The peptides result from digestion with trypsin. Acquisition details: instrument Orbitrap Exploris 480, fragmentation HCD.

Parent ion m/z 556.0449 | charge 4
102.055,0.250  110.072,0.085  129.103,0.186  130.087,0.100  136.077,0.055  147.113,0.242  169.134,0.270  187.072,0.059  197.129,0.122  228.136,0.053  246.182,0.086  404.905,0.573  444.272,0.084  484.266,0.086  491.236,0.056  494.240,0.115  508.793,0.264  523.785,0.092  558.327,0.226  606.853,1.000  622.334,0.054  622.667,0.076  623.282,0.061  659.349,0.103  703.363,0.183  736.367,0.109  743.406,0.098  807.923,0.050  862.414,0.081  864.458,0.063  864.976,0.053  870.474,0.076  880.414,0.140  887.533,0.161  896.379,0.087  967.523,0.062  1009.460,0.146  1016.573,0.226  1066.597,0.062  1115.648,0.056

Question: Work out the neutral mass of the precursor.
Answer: 2220.150 Da, calculated as (m/z − 1.00728) × 4.

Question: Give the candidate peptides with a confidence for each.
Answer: LNEHLESGEPVEGTVREVVK
Conf.: 99%
Other contenders: nothing close

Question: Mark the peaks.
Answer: 102.055 immonium E; 110.072 immonium H; 129.103 y1-H2O; 130.087 y1-NH3; 147.113 y1; 169.134 int(PV-CO); 187.072 int(GE); 197.129 int(PV); 228.136 b2; 246.182 y2; 404.905 y11+++; 444.272 y8++; 494.240 b4; 508.793 y9++; 558.327 y10++; 606.853 y11++; 622.334 y17+++; 622.667 y17+++ iso1; 703.363 y19+++; 736.367 b6; 743.406 y14++; 807.923 y15++; 862.414 b8-H2O; 864.458 y16++; 880.414 b8; 887.533 y8; 1009.460 b9; 1016.573 y9; 1115.648 y10

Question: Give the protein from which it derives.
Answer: 4-hydroxy-3-methylbut-2-enyl diphosphate reductase (ispH, A0A1M6HHQ0, Desulfofundulus thermosubterraneus), residues 425 to 444.

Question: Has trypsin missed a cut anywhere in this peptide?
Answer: 1 skipped, after R16.

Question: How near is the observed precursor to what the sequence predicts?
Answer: From the calculated m/z, 556.0419, an error of +5.3 ppm follows.

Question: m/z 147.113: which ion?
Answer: The ion at m/z 147.113 is y1, corresponding to the last residue (K), charge 1+.